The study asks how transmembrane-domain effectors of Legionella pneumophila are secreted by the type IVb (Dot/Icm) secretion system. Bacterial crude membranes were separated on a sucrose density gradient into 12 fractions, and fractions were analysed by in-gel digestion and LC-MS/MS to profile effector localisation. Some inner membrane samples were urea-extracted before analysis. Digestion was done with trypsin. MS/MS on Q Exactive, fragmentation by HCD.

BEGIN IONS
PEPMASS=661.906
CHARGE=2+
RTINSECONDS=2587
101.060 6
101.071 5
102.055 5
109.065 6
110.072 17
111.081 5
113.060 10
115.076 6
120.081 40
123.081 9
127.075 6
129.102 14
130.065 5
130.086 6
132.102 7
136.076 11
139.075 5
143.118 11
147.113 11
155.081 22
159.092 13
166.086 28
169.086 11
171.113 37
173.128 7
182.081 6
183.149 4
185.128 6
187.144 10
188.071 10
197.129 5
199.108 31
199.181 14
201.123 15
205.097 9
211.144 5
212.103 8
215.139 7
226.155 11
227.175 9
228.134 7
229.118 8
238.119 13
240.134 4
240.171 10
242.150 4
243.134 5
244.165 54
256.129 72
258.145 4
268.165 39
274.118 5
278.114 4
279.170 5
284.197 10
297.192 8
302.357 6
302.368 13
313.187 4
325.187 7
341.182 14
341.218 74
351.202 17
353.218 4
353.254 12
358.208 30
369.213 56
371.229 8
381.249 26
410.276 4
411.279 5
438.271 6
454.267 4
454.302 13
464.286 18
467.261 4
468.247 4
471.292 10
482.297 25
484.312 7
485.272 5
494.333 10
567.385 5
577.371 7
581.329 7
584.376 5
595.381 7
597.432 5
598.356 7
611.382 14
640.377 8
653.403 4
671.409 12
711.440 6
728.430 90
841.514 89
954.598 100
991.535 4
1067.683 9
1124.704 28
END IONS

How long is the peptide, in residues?
Its length is 13 residues.

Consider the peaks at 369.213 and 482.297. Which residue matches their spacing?
The separation is 113.084, consistent with leucine or isoleucine (L/I) at residue mass 113.084.

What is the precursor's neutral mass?
1321.797 Da, i.e. (m/z − 1.00728) × 2.

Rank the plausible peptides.
TPGIIIGSLLNPK
Match confidence: 99%

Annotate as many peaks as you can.
954.60  y9
728.43  y7
841.51  y8
341.22  a4
256.13  b3
369.21  b4
244.17  y2
268.17  int PGI
171.11  a2
199.11  b2
358.21  y3
1124.70  y11
381.25  int PGII
482.30  b5
155.08  int PG
464.29  b5-H2O
351.20  b4-H2O
201.12  int SL
341.18  y3-NH3
129.10  y1-H2O
611.38  y12^2
199.18  int II-CO
238.12  b3-H2O
454.30  a5
671.41  y6
226.16  y2-H2O
147.11  y1
284.20  int GII
471.29  y4
494.33  int PGIII
227.18  int II
1067.68  y10
371.23  int IIGS
212.10  int NP
228.13  a3
325.19  int LNP
595.38  b6
173.13  int SL-CO
577.37  b6-H2O
130.09  y1-NH3
438.27  int LLNP
584.38  y5
567.39  a6
258.15  int IGS
454.27  y4-NH3
240.13  int IGS-H2O

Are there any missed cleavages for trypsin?
None were missed.

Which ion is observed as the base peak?
m/z 954.598: y9, the last 9 residues (IIGSLLNPK), charge 1+.